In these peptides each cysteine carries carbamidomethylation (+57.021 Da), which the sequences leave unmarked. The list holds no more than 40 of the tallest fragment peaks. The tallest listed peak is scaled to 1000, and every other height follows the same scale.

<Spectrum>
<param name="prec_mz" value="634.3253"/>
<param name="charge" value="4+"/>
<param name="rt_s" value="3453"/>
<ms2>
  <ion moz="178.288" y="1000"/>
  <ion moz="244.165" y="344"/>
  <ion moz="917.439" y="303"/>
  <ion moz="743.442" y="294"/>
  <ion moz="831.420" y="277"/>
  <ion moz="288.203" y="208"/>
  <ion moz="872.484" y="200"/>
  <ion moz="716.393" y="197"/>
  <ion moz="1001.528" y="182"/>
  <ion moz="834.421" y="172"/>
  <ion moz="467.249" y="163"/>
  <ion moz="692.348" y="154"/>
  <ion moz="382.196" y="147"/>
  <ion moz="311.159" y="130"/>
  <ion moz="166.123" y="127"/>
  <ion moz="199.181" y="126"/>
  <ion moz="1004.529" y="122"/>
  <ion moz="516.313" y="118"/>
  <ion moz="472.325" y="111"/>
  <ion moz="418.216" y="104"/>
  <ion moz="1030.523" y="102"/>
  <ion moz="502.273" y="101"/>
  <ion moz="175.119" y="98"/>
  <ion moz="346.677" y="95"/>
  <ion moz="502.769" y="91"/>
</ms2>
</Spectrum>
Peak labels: {"175.119": "y1", "288.203": "y2", "472.325": "y4", "716.393": "y6", "831.420": "y7", "1001.528": "y9", "311.159": "b6++", "692.348": "b7", "346.677": "b7++", "382.196": "b8++", "834.421": "b9", "467.249": "b10++", "1004.529": "b11", "502.769": "b11++", "418.216": "b4-H2O"}
Best candidate: HNALNAAAAVAVATEEGIDDEAILR (prob. 99%)
Modifications: none | Calculated monoisotopic mass: 2533.2772 Da | Bonds covered: 12 of 24 | Taxon: Escherichia coli | Observed mass: 2533.272 Da

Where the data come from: Organism: Escherichia coli. Sample details: run type: fraction series; strain: K12; material: affinity pull-down eluate from cell lysate; genotype: SPA-tagged nusG; treatment: anti-FLAG pull-down, bait NusG; extract: sulfo-SDA crosslinked tryptic peptides, peptide size exclusion fraction; fraction: SEC fraction 07. The peptides result from digestion with trypsin. The instrument was Orbitrap Fusion Lumos.